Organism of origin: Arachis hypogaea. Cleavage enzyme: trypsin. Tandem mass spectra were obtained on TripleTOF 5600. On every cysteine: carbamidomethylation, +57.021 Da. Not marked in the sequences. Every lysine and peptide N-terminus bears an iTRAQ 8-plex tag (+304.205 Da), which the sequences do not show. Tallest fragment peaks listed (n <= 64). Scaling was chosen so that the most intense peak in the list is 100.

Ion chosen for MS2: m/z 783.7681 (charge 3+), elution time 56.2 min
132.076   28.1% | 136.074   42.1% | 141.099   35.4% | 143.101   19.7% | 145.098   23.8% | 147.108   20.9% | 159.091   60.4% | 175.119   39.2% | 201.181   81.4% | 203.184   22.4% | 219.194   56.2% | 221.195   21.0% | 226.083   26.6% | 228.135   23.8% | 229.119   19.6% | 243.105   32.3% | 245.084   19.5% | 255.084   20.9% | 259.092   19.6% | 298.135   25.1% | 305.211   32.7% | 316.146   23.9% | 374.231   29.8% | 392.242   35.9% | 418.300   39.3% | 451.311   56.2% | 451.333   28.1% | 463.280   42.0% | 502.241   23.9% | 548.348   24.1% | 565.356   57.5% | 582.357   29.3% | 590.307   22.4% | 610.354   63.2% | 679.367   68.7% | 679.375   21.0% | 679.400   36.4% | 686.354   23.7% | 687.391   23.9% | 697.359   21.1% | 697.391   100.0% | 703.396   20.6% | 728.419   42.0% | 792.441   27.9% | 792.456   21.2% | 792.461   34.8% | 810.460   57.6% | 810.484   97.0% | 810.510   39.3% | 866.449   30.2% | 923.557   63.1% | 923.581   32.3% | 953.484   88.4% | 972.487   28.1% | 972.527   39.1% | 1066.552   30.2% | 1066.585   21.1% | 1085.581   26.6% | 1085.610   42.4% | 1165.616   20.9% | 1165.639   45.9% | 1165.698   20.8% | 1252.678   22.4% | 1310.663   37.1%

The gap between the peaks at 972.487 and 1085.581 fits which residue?
Delta = 113.094; match: leucine or isoleucine (L/I) (residue mass 113.084).

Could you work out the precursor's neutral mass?
A neutral mass of 2348.282 Da follows from (m/z − 1.00728) × 3.

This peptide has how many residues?
The peptide has 15 residues.

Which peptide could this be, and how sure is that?
SAFSLLNQVLDEYNK 99%

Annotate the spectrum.
Imm-Y at 136.074, tag ion at 305.211, b_1 at 392.242, y_1 at 451.311, b_2 at 463.280, y_2 at 565.356, a_3 at 582.357, b_3 at 610.354, b_4-H2O at 679.375, b_4 at 697.391, y_3 at 728.419, b_5-H2O at 792.456, b_5 at 810.460, b_6 at 923.557, y_5 at 972.487, y_6 at 1085.581, b_8 at 1165.639

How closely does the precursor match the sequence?
Calculated m/z: 783.7685; error: -0.5 ppm.